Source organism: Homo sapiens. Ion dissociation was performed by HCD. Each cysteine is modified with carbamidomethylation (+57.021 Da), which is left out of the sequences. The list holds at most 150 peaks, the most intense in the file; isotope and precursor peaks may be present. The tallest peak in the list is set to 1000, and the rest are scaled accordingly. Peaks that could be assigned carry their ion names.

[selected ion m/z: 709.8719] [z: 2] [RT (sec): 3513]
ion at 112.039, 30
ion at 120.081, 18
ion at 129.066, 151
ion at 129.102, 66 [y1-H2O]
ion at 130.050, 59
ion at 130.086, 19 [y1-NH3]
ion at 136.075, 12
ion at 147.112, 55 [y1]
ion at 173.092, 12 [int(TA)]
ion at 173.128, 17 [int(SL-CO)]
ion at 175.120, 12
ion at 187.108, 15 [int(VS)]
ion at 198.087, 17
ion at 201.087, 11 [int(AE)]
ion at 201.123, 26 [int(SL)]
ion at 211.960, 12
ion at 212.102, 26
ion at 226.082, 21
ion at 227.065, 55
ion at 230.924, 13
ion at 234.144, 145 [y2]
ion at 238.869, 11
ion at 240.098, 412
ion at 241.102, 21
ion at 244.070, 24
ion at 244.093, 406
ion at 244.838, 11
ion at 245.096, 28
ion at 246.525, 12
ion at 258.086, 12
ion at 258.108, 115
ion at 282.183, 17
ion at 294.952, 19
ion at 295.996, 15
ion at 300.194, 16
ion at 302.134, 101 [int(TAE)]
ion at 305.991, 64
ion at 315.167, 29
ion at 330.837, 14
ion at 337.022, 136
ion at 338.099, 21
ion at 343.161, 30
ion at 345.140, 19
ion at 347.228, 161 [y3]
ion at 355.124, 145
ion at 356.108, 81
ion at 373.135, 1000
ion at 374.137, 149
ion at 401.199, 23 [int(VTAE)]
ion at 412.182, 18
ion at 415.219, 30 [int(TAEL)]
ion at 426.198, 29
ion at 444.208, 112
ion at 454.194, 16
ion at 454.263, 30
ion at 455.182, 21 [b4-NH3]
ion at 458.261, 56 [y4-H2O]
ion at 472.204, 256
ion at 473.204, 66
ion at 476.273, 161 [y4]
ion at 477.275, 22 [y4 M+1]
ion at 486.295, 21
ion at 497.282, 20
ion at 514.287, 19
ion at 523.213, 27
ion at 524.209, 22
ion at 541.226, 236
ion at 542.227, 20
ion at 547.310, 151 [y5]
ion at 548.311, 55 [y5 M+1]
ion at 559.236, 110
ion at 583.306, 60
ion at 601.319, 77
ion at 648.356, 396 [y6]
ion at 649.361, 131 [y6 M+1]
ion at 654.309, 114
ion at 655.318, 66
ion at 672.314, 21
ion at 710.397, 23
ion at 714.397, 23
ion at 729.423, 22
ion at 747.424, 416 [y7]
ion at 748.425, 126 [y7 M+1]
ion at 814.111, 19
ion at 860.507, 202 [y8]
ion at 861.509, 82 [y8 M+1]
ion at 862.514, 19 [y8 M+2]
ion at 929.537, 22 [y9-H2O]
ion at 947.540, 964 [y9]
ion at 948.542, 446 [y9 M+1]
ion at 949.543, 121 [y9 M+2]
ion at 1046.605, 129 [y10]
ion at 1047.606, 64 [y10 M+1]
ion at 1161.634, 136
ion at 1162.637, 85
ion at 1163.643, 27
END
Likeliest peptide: [+43.0058]-SQNVSLVTAELSK
Confidence: strong, 90%
Molecular formula: C59H103N17O23
Calculated monoisotopic mass: 1417.7413 Da
Share of listed intensity explained: 46%
Source protein: Equilibrative nucleoside transporter 1 (SLC29A1, Q99808)
Species: Homo sapiens
Measured neutral mass: 1417.729 Da